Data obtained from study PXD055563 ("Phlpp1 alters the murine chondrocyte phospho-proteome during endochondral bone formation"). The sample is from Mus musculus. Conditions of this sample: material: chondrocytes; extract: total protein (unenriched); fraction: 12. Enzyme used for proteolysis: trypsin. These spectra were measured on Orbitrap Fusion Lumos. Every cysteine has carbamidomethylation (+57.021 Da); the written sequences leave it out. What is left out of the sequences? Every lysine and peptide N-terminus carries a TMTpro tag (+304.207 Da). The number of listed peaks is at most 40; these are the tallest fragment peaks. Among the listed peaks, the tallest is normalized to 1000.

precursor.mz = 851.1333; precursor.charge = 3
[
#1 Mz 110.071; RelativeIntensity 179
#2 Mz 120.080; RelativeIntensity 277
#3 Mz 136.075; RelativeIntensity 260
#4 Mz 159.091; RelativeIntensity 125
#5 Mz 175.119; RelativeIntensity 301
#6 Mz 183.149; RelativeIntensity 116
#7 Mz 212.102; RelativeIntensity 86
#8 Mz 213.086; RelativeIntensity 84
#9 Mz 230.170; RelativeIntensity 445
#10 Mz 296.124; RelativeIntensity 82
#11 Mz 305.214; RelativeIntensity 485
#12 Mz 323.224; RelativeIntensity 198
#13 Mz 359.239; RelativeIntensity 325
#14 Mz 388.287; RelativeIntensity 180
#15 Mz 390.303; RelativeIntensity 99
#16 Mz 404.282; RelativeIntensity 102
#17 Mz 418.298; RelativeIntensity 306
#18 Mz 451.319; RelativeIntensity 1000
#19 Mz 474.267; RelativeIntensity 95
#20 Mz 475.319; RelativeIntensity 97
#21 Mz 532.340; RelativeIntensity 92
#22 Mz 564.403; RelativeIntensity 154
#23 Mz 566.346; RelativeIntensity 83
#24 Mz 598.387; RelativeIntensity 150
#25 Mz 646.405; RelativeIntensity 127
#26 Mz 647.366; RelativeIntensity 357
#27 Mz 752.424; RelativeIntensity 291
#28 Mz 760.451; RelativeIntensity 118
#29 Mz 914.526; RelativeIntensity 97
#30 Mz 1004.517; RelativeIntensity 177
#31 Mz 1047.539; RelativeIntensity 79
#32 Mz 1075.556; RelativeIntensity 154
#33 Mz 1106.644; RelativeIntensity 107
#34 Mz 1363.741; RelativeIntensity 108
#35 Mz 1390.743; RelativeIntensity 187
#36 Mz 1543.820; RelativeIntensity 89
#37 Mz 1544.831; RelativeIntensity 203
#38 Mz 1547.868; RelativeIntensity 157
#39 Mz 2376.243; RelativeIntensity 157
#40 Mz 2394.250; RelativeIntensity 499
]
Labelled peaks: 175.119 -> y1 +R; 359.239 -> y3 +LA; 474.267 -> y4 +D; 1106.644 -> y7 +AKE; 1363.741 -> y9 +QQ(deam); 1547.868 -> y11 +AL; 418.298 -> b1 +L; 532.340 -> b2 +N; 647.366 -> b3 +D; 760.451 -> b4 +L; 1004.517 -> b6 +ED; 1075.556 -> b7 +A; 390.303 -> a1; 305.214 -> cleaved tag
Likeliest peptide: LNDLEDALQQ(deam)AKEDLAR (tentative, 55%) / LNDLEDALQ(deam)QAKEDLAR (tentative, 45%)
Protein: Keratin, type II cytoskeletal 1 (KRT1, P04264)
Organism: Homo sapiens